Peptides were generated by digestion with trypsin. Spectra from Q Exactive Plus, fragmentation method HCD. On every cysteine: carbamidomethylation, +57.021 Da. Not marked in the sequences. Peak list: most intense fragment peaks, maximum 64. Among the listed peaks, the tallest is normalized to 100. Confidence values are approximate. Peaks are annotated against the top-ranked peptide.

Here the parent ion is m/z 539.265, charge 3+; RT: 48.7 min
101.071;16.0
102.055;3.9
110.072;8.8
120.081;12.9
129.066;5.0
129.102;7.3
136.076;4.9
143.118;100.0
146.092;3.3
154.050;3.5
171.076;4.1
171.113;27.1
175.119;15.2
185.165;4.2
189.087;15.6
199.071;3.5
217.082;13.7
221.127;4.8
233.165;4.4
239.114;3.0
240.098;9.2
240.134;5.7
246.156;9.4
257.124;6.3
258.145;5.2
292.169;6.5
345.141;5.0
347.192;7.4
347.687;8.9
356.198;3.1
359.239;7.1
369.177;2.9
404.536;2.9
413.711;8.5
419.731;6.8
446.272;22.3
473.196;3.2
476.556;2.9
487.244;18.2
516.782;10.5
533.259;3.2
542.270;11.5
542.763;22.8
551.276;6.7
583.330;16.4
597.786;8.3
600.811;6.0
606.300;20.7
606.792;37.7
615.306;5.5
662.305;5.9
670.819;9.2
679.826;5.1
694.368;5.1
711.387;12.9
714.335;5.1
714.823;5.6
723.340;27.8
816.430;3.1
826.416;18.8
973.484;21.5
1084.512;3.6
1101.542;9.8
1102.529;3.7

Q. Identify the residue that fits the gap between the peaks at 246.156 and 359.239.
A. The observed gap, 113.083, agrees with the residue mass of leucine or isoleucine (L/I), 113.084.

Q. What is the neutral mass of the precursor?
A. Mass (neutral) 1614.773 Da, computed as (m/z − 1.00728) × 3.

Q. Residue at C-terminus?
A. Arginine, written R.

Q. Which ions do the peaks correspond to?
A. 175.119 = y1, 246.156 = y2, 359.239 = y3, 446.272 = y4, 583.330 = y5, 292.169 = y5^2, 711.387 = y6, 356.198 = y6^2, 826.416 = y7, 413.711 = y7^2, 973.484 = y8, 487.244 = y8^2, 1101.542 = y9, 551.276 = y9^2, 615.306 = y10^2, 679.826 = y11^2, 723.340 = y12^2, 171.113 = b2, 258.145 = b3, 694.368 = y6-NH3, 347.192 = y6-H2O^2, 347.687 = y6-NH3^2, 1084.512 = y9-NH3, 542.270 = y9-H2O^2, 542.763 = y9-NH3^2, 606.300 = y10-H2O^2, 606.792 = y10-NH3^2, 670.819 = y11-H2O^2, 714.335 = y12-H2O^2, 714.823 = y12-NH3^2, 240.134 = b3-H2O, 369.177 = b4-H2O, 143.118 = a2, 533.259 = prec-H2O^3, 189.087 = SE-CO internal, 199.071 = SE-H2O internal, 217.082 = SE internal, 257.124 = QQ internal, 345.141 = SEQ internal, 473.196 = SEQQ internal, 101.071 = imm Q, 102.055 = imm E, 110.072 = imm H, 120.081 = imm F

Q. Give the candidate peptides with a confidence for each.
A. GLSEQQFDQHSIAR
Reliability: 0.99
Also possible: none

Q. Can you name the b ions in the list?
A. b2 and b3.

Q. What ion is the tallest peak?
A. That peak, m/z 143.118, is a2: the first 2 residues (GL), charge 1+, minus CO.